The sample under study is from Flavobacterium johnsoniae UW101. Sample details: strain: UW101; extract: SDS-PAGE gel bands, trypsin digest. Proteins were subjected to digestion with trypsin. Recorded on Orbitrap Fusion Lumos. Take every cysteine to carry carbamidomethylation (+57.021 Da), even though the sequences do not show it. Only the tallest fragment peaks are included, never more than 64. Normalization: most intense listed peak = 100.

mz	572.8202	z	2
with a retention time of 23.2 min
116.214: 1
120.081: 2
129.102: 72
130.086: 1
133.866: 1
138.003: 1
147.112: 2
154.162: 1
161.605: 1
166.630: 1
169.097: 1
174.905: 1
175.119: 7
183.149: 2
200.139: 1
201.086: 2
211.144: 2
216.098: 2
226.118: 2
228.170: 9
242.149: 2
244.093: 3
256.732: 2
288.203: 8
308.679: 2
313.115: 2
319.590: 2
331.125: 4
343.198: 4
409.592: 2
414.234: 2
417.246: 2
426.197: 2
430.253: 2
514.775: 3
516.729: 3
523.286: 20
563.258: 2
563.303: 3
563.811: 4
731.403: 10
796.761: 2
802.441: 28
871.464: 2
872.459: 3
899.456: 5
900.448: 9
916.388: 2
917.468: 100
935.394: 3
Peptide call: VKN[Deamidated]ASNIEIR
Conf.: high
Mods: deamidation on N3 | Precursor mass error: +0.9 ppm | Backbone bonds with an ion: 7 of 9 | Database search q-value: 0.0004 | Source protein: Candidate pectin or pectate lyase (Fjoh_1231, A5FKK5) | Organism: Flavobacterium johnsoniae | Neutral mass: 1143.626 Da | Order taken from the database: S5-I7
Interpreted peaks:
- y1, 175.119
- y2, 288.203
- y3, 417.246
- y6, 731.403
- y7, 802.441
- y8, 917.468
- y9 2+, 523.286
- b2, 228.170
- b3, 343.198
- b4, 414.234
- y8-H2O, 899.456
- y8-NH3, 900.448
- y9-NH3 2+, 514.775
- b2-NH3, 211.144
- precursor-H2O 2+, 563.811